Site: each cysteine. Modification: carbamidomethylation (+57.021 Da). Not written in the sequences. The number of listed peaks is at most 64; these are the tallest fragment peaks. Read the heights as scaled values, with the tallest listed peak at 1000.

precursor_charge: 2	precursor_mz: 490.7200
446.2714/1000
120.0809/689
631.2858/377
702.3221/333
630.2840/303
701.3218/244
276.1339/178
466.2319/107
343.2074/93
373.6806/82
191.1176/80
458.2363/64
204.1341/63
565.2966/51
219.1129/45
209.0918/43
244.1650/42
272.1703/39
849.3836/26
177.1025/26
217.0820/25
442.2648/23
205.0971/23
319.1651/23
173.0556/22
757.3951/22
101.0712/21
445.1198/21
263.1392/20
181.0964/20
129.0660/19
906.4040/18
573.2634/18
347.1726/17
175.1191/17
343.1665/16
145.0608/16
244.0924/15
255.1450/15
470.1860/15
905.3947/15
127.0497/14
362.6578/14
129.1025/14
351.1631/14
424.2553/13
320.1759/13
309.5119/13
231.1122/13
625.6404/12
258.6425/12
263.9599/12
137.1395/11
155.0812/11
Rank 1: GDNEVFDGK [80%]
Peak labels:
- y2, 204.1341
- y3, 319.1651
- y4, 466.2319
- y5, 565.2966
- b2, 173.0556
- y1-H2O, 129.1025
- y8-H2O, 905.3947
- a2, 145.0608
- immonium F, 120.0809

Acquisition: Taxon: Rattus norvegicus. The study maps the proteome of the neuronal axon initial segment by proximity biotinylation in cultured rat hippocampal neurons. BirA* was fused to NF186, Ndel1 or Trim46 to target membrane, cytosolic and microtubule compartments, with a non-targeted mutant (NF186 lacking FIGQY) or a reversed fusion orientation as comparison. Biotinylated proteins were captured on streptavidin and quantified by spectral counts. Recorded for this sample: strain: Sprague-Dawley; material: primary hippocampal neurons; extract: streptavidin pull-down of biotinylated proteins. Digest: trypsin. Dissociation method: HCD.